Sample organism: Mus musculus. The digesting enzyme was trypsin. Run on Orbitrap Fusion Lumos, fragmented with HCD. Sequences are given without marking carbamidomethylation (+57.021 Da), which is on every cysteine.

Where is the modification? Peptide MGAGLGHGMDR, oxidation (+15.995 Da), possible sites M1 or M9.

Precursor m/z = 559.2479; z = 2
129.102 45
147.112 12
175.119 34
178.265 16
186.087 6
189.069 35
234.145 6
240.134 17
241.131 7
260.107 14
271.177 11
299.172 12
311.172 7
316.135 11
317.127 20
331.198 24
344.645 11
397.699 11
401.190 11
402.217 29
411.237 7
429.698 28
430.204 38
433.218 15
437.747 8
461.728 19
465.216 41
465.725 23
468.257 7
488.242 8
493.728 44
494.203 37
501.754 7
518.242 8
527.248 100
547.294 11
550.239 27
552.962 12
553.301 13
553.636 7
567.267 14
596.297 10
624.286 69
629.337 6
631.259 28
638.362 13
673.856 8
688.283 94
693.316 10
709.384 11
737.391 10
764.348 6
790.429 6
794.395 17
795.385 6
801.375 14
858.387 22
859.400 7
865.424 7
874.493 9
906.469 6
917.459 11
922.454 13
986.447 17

The site is M9, that is, MGAGLGHGM[Oxidation]DR. The site that agrees with y10++ at 493.728, b7 at 624.286 and y6 at 688.283 is M9 and not M1.

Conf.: high
Marked peaks:
175.119 y1
494.203 y4
631.259 y5
316.135 y5++
688.283 y6
344.645 y6++
801.375 y7
401.190 y7++
858.387 y8
429.698 y8++
465.216 y9++
986.447 y10
493.728 y10++
189.069 b2
260.107 b3
317.127 b4
624.286 b7
430.204 y4-CH4SO
567.267 y5-CH4SO
794.395 y8-CH4SO
397.699 y8-CH4SO++
865.424 y9-CH4SO
433.218 y9-CH4SO++
922.454 y10-CH4SO
461.728 y10-CH4SO++
764.348 b9-CH4SO
596.297 a7
527.248 precursor-CH4SO++
550.239 precursor-H2O++
186.087 GAG internal
299.172 GAGL internal
Further peaks fit a co-eluting peptide: EKANGTTVHVGIHPSK, 3+, precursor 558.97. Ions: y1 147.112, y2 234.145, y3 331.198, y4 468.257, y6 638.362, y8 874.493